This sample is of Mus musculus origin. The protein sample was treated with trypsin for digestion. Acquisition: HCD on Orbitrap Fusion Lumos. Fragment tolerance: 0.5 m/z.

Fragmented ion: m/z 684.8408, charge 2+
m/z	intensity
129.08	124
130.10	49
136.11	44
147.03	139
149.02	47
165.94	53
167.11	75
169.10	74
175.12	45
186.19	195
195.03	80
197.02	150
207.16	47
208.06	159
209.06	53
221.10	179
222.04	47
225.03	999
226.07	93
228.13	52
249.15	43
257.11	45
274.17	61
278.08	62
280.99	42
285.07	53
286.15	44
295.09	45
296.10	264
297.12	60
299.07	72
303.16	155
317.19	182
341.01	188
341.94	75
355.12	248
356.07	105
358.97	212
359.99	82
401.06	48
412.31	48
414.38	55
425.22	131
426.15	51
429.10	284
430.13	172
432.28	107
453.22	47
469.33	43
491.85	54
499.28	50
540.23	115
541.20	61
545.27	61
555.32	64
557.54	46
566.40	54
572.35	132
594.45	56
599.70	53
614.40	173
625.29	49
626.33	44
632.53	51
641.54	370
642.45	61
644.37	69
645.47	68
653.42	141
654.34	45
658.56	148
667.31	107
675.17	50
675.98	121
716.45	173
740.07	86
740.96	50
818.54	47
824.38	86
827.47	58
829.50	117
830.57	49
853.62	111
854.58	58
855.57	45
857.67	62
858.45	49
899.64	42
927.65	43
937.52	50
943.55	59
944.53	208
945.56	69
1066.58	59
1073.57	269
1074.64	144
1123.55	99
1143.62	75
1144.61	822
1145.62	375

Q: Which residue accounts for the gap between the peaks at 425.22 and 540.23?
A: The distance between the peaks is 115.01, which fits the residue mass of aspartate (D), 115.03.

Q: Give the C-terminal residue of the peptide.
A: The residue is lysine (K).

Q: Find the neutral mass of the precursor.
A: M = (m/z − 1.00728) × 2 = 1367.667 Da.

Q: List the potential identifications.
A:
1. SHAEDLGNLEGVK	secure

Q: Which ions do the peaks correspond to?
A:
- 147.03: y1
- 303.16: y3
- 432.28: y4
- 545.27: y5
- 716.45: y7
- 358.97: y7^2
- 829.50: y8
- 944.53: y9
- 1073.57: y10
- 1144.61: y11
- 641.54: y12^2
- 225.03: b2
- 296.10: b3
- 425.22: b4
- 540.23: b5
- 653.42: b6
- 824.38: b8
- 937.52: b9
- 1066.58: b10
- 1123.55: b11
- 129.08: y1-H2O
- 207.16: b2-H2O
- 278.08: b3-H2O
- 197.02: a2
- 675.98: p-H2O^2
- 426.15: b4+i
- 654.34: b6+i
- 830.57: y8+i
- 945.56: y9+i
- 1074.64: y10+i
- 1145.62: y11+i

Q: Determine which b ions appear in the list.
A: b2, b3, b4, b5, b6, b8, b9, b10 and b11.